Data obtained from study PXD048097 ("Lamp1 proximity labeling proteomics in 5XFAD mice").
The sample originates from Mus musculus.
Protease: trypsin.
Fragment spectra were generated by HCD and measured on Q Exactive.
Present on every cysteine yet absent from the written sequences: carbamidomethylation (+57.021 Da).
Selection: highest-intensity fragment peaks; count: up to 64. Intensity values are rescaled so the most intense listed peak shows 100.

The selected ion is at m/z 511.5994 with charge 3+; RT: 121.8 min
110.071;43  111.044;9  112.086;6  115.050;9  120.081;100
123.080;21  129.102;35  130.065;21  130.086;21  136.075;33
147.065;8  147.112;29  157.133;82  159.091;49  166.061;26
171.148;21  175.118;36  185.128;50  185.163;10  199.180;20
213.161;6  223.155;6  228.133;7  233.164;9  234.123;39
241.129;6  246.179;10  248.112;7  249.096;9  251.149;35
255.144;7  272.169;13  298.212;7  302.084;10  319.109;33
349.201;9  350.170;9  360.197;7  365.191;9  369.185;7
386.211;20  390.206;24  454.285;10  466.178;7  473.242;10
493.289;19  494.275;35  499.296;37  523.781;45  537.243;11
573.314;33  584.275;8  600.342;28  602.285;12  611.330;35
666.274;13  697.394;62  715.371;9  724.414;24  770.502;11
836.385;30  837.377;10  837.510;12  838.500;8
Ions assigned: 112.086 immonium R-NH3, 115.050 b2, 159.091 immonium W, 175.118 y1, 255.144 y2-NH3, 272.169 y2, 349.201 y6^2, 369.185 y3-NH3, 386.211 y3, 499.296 y4, 523.781 y9^2, 573.314 y10^2, 600.342 y5, 697.394 y6, 836.385 b8
Hits:
* GGSWVVIDPTINPR + a sodium ion in place of a proton (+21.982 Da) (site open), probability 0.90
Source protein: Acetyl-CoA carboxylase 1 (Acaca, Q5SWU9) | Location: 2089-2102 | Protein's organism: Mus musculus